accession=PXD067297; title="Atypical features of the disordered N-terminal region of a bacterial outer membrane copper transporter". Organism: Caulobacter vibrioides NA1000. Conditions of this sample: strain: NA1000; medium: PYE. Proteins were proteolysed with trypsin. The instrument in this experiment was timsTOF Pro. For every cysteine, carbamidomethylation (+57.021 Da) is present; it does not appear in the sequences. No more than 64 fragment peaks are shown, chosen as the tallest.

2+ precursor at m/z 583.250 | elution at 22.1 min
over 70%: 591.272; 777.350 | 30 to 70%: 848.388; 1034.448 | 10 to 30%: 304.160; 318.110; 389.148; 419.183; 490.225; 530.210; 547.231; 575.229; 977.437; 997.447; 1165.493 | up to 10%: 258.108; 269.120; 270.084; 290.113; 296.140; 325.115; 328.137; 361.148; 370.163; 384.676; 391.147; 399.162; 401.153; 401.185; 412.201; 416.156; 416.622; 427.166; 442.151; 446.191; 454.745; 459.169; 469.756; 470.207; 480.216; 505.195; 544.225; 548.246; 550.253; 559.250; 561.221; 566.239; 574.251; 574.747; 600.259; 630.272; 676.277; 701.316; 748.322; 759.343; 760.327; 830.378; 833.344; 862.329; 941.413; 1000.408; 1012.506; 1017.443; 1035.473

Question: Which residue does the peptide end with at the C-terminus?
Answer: Arginine, i.e. R.

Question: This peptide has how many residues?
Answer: Residues: 10.

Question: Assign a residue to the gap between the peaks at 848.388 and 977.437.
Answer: Taking the difference yields 129.049, in agreement with glutamate (E), residue mass 129.043.

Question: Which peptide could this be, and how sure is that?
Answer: MGEAWTADER
Chance of being right: 0.99

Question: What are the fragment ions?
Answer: y2 304.160; y3 419.183; y4 490.225; y5 591.272; y5++ 296.140; y6 777.350; y7 848.388; y8 977.437; y9 1034.448; b3 318.110; b4 389.148; b5 575.229; b6 676.277; b8 862.329; y6-H2O 759.343; y6-NH3 760.327; y7-H2O 830.378; y8-H2O++ 480.216; a3 290.113; a5 547.231; precursor-H2O++ 574.251; precursor 1165.493; GEA internal 258.108; precursor-H2O++ iso1 574.747

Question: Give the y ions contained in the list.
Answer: y2, y3, y4, y5, y6, y7, y8 and y9.

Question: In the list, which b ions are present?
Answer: b3, b4, b5, b6 and b8.

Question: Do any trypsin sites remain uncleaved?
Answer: There are none.

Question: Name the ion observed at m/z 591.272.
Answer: m/z 591.272 is due to y5, that is, the last 5 residues (TADER), charge 1+.